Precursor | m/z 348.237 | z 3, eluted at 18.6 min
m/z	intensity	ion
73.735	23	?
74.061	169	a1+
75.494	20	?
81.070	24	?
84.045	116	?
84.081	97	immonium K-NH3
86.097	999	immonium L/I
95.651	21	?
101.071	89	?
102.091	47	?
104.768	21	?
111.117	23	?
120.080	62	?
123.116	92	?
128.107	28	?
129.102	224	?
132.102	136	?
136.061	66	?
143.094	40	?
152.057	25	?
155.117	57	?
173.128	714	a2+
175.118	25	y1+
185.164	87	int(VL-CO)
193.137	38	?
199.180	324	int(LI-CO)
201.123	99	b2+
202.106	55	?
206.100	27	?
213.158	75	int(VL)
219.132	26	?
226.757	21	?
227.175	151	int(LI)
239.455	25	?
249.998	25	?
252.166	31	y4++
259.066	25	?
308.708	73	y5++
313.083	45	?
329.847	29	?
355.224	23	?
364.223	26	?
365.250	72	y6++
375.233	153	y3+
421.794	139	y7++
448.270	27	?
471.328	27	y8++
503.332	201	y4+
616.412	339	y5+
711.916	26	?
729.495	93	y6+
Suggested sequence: TVLIIKSLR
Confidence: confident
Lower-ranked matches: none close
Modified residues: none
Elemental formula: C48H91N13O12
Theoretical neutral mass: 1041.6910 Da
Matched intensity: 72%
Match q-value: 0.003
Source protein: HLA class II histocompatibility antigen, DP alpha 1 chain (HLA-DPA1, P20036)
Residues: 241-249
Taxon: Homo sapiens
Stretches of unproven order: S7-L8

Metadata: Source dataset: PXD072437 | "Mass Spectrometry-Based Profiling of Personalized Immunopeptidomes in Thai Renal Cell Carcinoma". The origin of the sample is Homo sapiens. Conditions of this sample: material: kidney tumour tissue; clinical group: renal cell carcinoma; extract: HLA class I immunopeptides (W6/32 immunoprecipitation); fraction: 4. The spectra come from peptides that were not subjected to protease digestion. Spectrometer: Q Exactive HF.